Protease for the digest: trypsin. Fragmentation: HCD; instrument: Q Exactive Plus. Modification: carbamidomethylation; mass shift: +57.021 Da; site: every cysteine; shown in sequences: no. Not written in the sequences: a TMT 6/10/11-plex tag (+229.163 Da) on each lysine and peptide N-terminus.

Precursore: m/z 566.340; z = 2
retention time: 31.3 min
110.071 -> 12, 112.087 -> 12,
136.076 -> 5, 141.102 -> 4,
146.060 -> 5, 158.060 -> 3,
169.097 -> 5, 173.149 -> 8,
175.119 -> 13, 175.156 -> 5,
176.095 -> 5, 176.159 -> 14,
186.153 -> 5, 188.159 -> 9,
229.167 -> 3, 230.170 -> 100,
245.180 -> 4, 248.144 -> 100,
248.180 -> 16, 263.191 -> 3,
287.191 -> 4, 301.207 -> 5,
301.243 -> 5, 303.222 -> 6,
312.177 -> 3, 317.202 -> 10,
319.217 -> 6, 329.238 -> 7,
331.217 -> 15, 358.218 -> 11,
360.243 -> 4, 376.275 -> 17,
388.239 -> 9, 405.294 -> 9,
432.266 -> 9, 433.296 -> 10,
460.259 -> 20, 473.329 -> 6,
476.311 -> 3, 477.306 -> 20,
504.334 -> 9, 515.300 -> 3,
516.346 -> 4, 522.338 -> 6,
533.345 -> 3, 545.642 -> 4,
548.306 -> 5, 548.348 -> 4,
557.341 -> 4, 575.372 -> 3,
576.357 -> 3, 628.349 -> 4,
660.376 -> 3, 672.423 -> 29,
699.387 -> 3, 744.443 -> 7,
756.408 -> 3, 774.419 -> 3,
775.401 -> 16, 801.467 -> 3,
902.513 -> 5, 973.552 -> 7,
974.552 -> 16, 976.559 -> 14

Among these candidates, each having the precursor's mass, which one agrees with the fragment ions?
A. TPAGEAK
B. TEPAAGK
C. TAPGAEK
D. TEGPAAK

The peptide is TEPAAGK (B).

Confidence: very strong, 99%
Ion assignments: tag ion = 230.170, a1 = 303.222, b1 = 331.217, y1 = 376.275, a2 = 432.266, y2 = 433.296, b2 = 460.259, y3 = 504.334, parent-H2O++ = 557.341, y4 = 575.372, b4 = 628.349, y5 = 672.423, b5 = 699.387, b6 = 756.408, y6 = 801.467